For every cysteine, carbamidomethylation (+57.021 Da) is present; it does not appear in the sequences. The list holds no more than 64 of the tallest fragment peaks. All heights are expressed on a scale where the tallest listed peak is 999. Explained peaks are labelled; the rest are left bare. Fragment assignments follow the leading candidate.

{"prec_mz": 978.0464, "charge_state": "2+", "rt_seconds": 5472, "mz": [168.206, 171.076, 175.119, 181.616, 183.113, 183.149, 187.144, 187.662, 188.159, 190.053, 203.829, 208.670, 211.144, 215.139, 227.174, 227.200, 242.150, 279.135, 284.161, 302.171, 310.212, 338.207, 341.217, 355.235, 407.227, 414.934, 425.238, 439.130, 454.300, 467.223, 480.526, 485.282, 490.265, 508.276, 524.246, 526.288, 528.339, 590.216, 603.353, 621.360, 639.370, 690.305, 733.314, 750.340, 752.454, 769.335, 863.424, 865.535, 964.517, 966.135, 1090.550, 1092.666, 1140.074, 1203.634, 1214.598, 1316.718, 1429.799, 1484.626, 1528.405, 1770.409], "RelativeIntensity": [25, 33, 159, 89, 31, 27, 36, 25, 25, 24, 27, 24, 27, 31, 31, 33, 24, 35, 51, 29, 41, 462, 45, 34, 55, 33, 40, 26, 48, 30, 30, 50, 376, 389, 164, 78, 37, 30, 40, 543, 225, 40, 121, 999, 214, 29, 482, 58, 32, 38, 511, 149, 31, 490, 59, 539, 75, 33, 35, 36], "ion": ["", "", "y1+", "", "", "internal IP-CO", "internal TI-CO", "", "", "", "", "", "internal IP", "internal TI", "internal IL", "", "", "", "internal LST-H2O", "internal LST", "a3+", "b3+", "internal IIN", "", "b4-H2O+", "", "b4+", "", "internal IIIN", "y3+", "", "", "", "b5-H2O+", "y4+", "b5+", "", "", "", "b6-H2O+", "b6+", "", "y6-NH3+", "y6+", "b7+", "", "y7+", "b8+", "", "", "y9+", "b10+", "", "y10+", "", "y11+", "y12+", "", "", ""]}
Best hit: [Gln->pyro-Glu]-QILSTIIINIIPEGYER (secure)
Modified residues: cyclisation to pyroglutamate on the N-terminus
Calculated monoisotopic mass: 1954.0775 Da
Mass error: +0.4 ppm
Cleavages seen: 11 of 16
Organism: Drosophila melanogaster
Measured neutral mass: 1954.078 Da
Order not shown by the fragments: Q1-L3, N9-I10, P12-E13, Y15-E16

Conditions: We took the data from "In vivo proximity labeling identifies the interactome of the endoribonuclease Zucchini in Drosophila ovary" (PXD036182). Sample species: Drosophila melanogaster. TurboID proximity labeling in Drosophila ovaries was used to map the proximal proteome of the piRNA biogenesis endoribonuclease Zucchini (Zuc). Biotinylated peptides from ovaries expressing Zuc-TurboID were compared with a control TurboID construct, here a nuclear export signal (NES) TurboID. Recorded for this sample: material: ovary; genotype: transgenic Zucchini-TurboID; treatment: bait: Zucchini-TurboID; extract: streptavidin-enriched biotinylated peptides. Proteolysis was carried out with trypsin. Tandem mass spectra were obtained on Orbitrap Eclipse by means of HCD fragmentation.